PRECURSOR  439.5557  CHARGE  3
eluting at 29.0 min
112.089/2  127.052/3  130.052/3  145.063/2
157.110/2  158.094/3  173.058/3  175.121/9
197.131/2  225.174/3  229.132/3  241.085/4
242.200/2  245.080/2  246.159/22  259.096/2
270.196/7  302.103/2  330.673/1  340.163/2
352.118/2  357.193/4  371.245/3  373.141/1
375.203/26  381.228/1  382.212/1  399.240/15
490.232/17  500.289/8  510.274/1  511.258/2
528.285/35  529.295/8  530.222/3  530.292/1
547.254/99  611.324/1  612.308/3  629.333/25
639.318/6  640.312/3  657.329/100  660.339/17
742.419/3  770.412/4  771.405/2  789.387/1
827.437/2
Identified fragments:
175.121,y1 +R
246.159,y2 +A
375.203,y3 +E
490.232,y4 +D
547.254,y5 +G
660.339,y6 +L
330.673,y6 2+
789.387,y7 +E
270.196,b2 +RI
399.240,b3 +E
528.285,b4 +E
657.329,b5 +E
770.412,b6 +L
827.437,b7 +G
157.110,y1-H2O
158.094,y1-NH3
229.132,y2-NH3
357.193,y3-H2O
530.222,y5-NH3
381.228,b3-H2O
382.212,b3-NH3
510.274,b4-H2O
511.258,b4-NH3
639.318,b5-H2O
242.200,a2
371.245,a3
500.289,a4
629.333,a5
742.419,a6
145.063,int GD-CO
173.058,int GD
241.085,int EE-H2O
245.080,int DE
259.096,int EE
302.103,int GDE
373.141,int GDEA
112.089,immonium R-NH3
Hits:
1. RIEEELGDEAR, probability 99%
Chemical formula: C53H89N17O22 | Taxon: Homo sapiens | Observed mass: 1315.645 Da | Order not fixed by the main ion series: R1-I2

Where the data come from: The sample analysed here came from Homo sapiens. The data were collected using HCD fragmentation.